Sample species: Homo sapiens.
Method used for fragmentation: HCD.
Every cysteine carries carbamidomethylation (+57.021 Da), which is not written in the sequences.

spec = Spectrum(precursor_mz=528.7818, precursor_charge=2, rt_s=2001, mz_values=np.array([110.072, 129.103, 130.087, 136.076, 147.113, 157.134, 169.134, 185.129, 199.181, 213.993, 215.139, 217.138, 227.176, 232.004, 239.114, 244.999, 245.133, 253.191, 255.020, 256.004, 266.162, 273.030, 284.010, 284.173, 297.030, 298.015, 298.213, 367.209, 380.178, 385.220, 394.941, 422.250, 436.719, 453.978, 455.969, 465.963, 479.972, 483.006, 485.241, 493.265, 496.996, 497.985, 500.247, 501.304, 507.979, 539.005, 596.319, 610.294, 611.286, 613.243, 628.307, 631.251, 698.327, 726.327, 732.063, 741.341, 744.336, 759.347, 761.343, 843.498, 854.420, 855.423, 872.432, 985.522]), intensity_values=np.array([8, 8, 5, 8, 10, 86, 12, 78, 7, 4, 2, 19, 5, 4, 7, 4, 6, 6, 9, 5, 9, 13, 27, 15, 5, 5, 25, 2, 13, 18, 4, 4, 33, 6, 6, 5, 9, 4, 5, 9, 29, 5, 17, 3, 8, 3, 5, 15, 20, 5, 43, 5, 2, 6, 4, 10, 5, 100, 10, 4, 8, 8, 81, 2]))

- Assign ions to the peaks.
  147.113: y1, 284.173: y2, 385.220: y3, 500.247: y4, 628.307: y5, 759.347: y6, 380.178: y6 2+, 872.432: y7, 436.719: y7 2+, 985.522: y8, 493.265: y8 2+, 185.129: b2, 298.213: b3, 129.103: y1-H2O, 130.087: y1-NH3, 266.162: y2-H2O, 367.209: y3-H2O, 610.294: y5-H2O, 611.286: y5-NH3, 741.341: y6-H2O, 854.420: y7-H2O, 157.134: a2, 199.181: internal LL-CO, 217.138: internal LM-CO, 227.176: internal LL, 239.114: internal TH, 245.133: internal LM, 110.072: imm(H), 855.423: y7-H2O 13C

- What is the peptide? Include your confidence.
  1) ALLMQDTHK - 99%

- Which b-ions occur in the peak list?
  b2 and b3.

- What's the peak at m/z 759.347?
  Ion y6 is the peak at m/z 759.347: the last 6 residues (MQDTHK), charge 1+.

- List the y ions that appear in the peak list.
  y1, y2, y3, y4, y5, y6, y7 and y8.